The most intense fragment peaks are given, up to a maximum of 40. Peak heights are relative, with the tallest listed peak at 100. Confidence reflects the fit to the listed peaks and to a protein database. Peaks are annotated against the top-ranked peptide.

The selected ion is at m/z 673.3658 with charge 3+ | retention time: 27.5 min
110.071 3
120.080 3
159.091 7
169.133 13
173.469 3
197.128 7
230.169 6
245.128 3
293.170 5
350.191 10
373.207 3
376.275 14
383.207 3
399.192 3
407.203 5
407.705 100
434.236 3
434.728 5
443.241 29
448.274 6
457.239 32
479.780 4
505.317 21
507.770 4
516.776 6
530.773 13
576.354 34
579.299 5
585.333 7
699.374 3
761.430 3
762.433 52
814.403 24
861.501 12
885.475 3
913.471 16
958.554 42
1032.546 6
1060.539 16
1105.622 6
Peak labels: 376.275 y1, 505.317 y2, 576.354 y3, 762.433 y4, 861.501 y5, 958.554 y6, 479.780 y6^2+, 1105.622 y7, 448.274 b2, 585.333 b3, 293.170 b3^2+, 699.374 b4, 350.191 b4^2+, 814.403 b5, 407.705 b5^2+, 913.471 b6, 457.239 b6^2+, 1060.539 b7, 530.773 b7^2+, 579.299 b8^2+, 373.207 y4-17^2+, 399.192 b5-17^2+, 885.475 a6, 1032.546 a7, 169.133 internal PV-28, 197.128 internal PV, 245.128 internal FP, 383.207 internal PVW, 110.071 immonium H, 120.080 immonium F, 159.091 immonium W, 230.169 whole tag
Rank 1: [TMT6plex]-AFHNDVFPVWAEK[TMT6plex] (99%)
Elemental formula: C91[13C]8H142N20[15N]2O23 | Calculated mass: 2017.0827 Da | Intensity explained: 90% | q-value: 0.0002 | Protein match: Ornithine aminotransferase (CTHT_0070940, G0SFI4) | Residues: 101-113 | Residues whose order the peaks leave open: A1-F2

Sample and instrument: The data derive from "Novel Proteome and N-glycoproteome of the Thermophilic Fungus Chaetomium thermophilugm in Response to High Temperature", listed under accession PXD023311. In terms of species, the sample is from Thermochaetoides thermophila. Enzyme: trypsin. MS instrument: Q Exactive Plus | fragmentation: HCD.